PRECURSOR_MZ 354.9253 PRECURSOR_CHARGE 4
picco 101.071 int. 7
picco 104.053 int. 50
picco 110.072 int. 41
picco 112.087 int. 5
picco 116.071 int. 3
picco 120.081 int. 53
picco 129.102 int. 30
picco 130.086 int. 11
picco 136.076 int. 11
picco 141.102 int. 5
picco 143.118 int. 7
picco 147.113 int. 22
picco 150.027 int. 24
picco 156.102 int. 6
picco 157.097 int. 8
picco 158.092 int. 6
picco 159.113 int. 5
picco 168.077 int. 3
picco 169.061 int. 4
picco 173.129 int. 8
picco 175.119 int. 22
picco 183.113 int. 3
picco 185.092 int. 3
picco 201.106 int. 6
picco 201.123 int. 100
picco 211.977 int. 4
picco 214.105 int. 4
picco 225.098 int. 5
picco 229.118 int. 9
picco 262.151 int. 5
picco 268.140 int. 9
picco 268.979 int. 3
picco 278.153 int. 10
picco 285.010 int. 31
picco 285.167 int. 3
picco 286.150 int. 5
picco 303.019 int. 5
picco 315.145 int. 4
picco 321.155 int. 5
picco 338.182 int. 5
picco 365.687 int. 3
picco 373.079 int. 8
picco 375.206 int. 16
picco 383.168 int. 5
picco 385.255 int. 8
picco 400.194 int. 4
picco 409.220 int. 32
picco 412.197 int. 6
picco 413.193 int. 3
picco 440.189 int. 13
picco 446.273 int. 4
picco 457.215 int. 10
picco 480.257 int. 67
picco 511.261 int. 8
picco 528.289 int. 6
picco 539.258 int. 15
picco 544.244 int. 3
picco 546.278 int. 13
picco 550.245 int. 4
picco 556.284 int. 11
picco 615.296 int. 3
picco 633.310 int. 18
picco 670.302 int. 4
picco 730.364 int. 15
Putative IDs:
- QRN(deam)GVMPSHFSR (85%)
Molecular formula: C59H93N21O18S; Theoretical neutral mass: 1415.6728 Da; Matched intensity: 48%; Protein's organism: Homo sapiens; Order not fixed by the main ion series: Q1-R2
Annotation:
- 175.12: y1
- 262.15: y2
- 409.22: y3
- 546.28: y4
- 633.31: y5
- 730.36: y6
- 365.69: y6^2
- 285.17: b2
- 400.19: b3
- 457.22: b4
- 556.28: b5
- 158.09: y1-NH3
- 615.30: y5-H2O
- 268.14: b2-NH3
- 383.17: b3-NH3
- 440.19: b4-NH3
- 539.26: b5-NH3
- 670.30: b6-NH3
- 101.07: a1
- 528.29: a5
- 129.10: internal-GV-CO
- 157.10: internal-GV
- 185.09: internal-PS
- 225.10: internal-SH
- 104.05: M immonium
- 110.07: H immonium
- 112.09: R-NH3 immonium
- 120.08: F immonium

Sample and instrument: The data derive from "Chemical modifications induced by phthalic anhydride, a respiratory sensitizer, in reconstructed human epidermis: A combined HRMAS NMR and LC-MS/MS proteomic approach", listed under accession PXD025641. organism=Homo sapiens. Recorded for this sample: material: reconstructed human epidermis; treatment: phthalic anhydride (13C). The digesting enzyme was trypsin. MS instrument: Q Exactive HF.